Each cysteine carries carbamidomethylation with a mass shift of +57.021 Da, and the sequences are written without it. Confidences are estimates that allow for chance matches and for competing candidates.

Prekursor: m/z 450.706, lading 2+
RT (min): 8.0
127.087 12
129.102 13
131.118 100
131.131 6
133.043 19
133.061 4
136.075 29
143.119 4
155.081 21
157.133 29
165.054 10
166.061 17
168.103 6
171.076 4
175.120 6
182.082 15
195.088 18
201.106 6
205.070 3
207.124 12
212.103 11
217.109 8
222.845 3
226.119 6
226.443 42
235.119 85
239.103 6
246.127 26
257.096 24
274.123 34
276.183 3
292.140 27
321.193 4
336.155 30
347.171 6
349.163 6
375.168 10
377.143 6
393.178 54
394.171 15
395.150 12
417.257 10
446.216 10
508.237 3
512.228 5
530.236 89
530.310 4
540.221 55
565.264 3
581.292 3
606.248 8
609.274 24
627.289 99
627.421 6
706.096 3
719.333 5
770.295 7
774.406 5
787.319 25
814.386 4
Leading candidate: ICPHGPGY, probability 99%
Modified residues: only the fixed ones | Monoisotopic mass: 899.3960 Da | Intensity explained: 46% | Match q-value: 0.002 | Protein: Fibrillin-2 (FBN2, P35556) | Location: 2436-2443 | Peptide ends: one end was not made by the enzyme
Marked peaks: 627.289 y6; 530.236 y5; 393.178 y4; 274.123 b2; 336.155 y3; 136.075 immonium Y; 292.140 int PHG; 246.127 a2; 787.319 y7; 133.043 immonium C(cam); 182.082 y1; 395.150 int CPH; 212.103 int GPG; 446.216 int PHGPG; 375.168 y4-H2O; 239.103 y2; 349.163 int HGPG; 719.333 b7; 508.237 b4

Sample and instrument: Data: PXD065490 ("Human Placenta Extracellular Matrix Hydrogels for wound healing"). Origin (species): Homo sapiens. Sample details: material: decellularized placental extracellular matrix. The proteins had been digested by trypsin. Spectra from Orbitrap Exploris 480.